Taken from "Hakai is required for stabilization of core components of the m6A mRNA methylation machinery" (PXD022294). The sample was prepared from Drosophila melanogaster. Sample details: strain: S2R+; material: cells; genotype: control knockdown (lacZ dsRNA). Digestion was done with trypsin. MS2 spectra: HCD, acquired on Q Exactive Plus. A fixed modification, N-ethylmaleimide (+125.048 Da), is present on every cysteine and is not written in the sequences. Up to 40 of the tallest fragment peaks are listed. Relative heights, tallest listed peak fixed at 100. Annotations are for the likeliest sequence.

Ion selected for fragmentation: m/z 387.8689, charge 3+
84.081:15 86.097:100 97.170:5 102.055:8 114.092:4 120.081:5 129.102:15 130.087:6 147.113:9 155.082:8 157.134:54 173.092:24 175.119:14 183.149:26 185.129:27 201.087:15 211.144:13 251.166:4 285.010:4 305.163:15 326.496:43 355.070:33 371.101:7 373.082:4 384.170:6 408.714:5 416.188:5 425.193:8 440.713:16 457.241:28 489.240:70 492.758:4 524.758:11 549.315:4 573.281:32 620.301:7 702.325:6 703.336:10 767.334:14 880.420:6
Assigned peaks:
y1	147.11
y5	620.30
y6	767.33
y6++	384.17
y7	880.42
y7++	440.71
y8++	489.24
y8+++	326.50
y9++	524.76
b2	185.13
y1-H2O	129.10
y1-NH3	130.09
y6-CH4SO	703.34
y7-CH4SO++	408.71
y8-CH4SO++	457.24
y9-CH4SO++	492.76
a2	157.13
internal PL-CO	183.15
internal PL	211.14
Imm-K-NH3	84.08
Imm-L/I	86.10
Candidates: {"LAPLM[Oxidation]SDRDK": 0.99}
Modifications: oxidation on M5 | Chemical formula: C48H84N14O17S | Monoisotopic mass: 1160.5860 Da | Precursor error: -0.9 ppm | Intensity explained: 70% | Measured neutral mass: 1160.585 Da | Order not fixed by the main ion series: S6-D9